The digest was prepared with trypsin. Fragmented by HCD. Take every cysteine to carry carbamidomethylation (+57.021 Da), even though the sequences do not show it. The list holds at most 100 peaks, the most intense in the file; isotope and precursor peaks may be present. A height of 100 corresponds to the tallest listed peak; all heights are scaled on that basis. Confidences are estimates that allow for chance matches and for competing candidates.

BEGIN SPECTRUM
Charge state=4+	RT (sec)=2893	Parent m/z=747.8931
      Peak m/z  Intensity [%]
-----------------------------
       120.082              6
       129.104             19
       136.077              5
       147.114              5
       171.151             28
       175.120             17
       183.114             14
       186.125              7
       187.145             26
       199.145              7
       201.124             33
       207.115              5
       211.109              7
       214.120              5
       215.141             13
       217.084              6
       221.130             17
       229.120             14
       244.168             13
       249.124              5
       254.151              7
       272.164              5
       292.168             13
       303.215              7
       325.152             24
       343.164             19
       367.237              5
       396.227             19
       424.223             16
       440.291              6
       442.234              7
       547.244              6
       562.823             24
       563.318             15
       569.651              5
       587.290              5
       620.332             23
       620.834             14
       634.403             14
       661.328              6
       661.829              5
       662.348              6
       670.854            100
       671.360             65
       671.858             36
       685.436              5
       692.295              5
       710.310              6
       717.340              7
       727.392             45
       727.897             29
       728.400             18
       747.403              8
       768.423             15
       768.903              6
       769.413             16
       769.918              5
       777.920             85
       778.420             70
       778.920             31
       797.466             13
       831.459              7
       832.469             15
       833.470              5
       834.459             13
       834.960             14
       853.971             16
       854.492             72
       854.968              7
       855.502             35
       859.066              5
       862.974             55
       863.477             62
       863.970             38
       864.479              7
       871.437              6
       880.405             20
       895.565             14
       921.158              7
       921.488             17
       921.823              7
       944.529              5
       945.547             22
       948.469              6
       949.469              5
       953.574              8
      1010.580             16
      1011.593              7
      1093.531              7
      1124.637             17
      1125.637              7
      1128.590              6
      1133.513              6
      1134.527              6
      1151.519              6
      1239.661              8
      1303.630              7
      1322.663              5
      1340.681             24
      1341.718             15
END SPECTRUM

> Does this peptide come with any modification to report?
Nope.

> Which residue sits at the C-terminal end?
Arginine, symbol R.

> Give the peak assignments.
175.120 y1 +R, 303.215 y2 +K, 634.403 y5 +AFI, 797.466 y6 +Y, 854.492 y7 +G, 953.574 y8 +V, 1010.580 y9 +G, 1124.637 y10 +N, 562.823 y10++, 1239.661 y11 +D, 620.332 y11++, 1340.681 y12 +T, 670.854 y12++, 727.392 y13++ +I, 777.920 y14++ +T, 834.459 y15++ +L, 862.974 y16++ +G, 1128.590 y21++, 229.120 b2 +EV, 343.164 b3 +N, 442.234 b4 +V, 1151.519 b10, 661.328 b12++ +LG, 1322.663 y12-H2O, 662.348 y12-NH3++, 768.903 y14-H2O++, 769.413 y14-NH3++, 853.971 y16-H2O++, 211.109 b2-H2O, 325.152 b3-H2O, 424.223 b4-H2O, 587.290 b5-H2O, 1133.513 b10-H2O, 1303.630 b12-H2O, 201.124 a2, 186.125 internal-VN-CO, 187.145 internal-LT-CO, 214.120 internal-VN, 215.141 internal-LT, 217.084 internal-SE, 254.151 internal-GLT-H2O, 272.164 internal-GLT, 292.168 internal-YK, 120.082 immonium F, 136.077 immonium Y, 620.834 y11++ isotope, 661.829 b12++ isotope, 671.360 y12++ isotope, 671.858 y12++ 2nd isotope, 727.897 y13++ isotope, 728.400 y13++ 2nd isotope, 769.918 y14-NH3++ isotope, 778.420 y14++ isotope, 778.920 y14++ 2nd isotope, 834.960 y15++ isotope, 855.502 y7 isotope, 863.477 y16++ isotope, 1125.637 y10 isotope

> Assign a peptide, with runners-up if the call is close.
EVNVYKSEDSLGLTITDNGVGYAFIKR
Match confidence: high

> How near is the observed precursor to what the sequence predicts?
The mass error is +6.4 ppm, as the calculated m/z is 747.8883.

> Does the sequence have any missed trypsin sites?
Yes: after K6 and K26 (2 in all).

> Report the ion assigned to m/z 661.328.
m/z 661.328 is labelled b12++, which refers to the first 12 residues (EVNVYKSEDSLG), charge 2+.